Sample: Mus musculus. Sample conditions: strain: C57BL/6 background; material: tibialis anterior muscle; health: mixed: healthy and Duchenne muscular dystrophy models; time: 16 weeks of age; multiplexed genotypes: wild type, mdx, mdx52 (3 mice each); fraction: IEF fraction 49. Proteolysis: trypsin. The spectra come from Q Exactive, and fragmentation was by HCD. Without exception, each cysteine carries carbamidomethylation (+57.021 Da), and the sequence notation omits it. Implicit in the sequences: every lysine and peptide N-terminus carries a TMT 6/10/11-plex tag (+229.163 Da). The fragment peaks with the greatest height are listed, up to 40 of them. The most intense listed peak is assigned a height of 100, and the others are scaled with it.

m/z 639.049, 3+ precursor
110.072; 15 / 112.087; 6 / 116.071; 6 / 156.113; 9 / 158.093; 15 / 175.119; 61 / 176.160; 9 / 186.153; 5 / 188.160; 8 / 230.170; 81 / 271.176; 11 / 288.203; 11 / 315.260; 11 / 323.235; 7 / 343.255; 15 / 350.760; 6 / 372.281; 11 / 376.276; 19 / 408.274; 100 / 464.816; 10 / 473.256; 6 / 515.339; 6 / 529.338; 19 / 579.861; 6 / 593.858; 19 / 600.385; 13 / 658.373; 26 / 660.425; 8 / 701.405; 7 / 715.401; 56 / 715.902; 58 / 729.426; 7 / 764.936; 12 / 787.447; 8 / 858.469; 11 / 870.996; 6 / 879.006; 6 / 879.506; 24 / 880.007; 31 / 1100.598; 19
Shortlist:
1. LKDLEEENVVLR (99%)
Chemical formula: C79[13C]8H149N19[15N]2O26; Calculated mass: 1914.1192 Da; Matched intensity: 71%; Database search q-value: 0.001; Measured neutral mass: 1914.125 Da
Annotation:
110.072; 15 = ? / 112.087; 6 = imm. R-NH3 / 116.071; 6 = ? / 156.113; 9 = ? / 158.093; 15 = y1-NH3 / 175.119; 61 = y1 / 176.160; 9 = ? / 186.153; 5 = ? / 188.160; 8 = ? / 230.170; 81 = intact tag / 271.176; 11 = y2-NH3 / 288.203; 11 = y2 / 315.260; 11 = a1 / 323.235; 7 = ? / 343.255; 15 = b1 / 350.760; 6 = b2 2+ / 372.281; 11 = ? / 376.276; 19 = ? / 408.274; 100 = b3 2+ / 464.816; 10 = b4 2+ / 473.256; 6 = ? / 515.339; 6 = ? / 529.338; 19 = b5 2+ / 579.861; 6 = ? / 593.858; 19 = b6 2+ / 600.385; 13 = y5 / 658.373; 26 = ? / 660.425; 8 = ? / 701.405; 7 = ? / 715.401; 56 = b8 2+ / 715.902; 58 = b8 2+ 13C / 729.426; 7 = y6 / 764.936; 12 = b9 2+ / 787.447; 8 = ? / 858.469; 11 = y7 / 870.996; 6 = ? / 879.006; 6 = ? / 879.506; 24 = ? / 880.007; 31 = ? / 1100.598; 19 = y9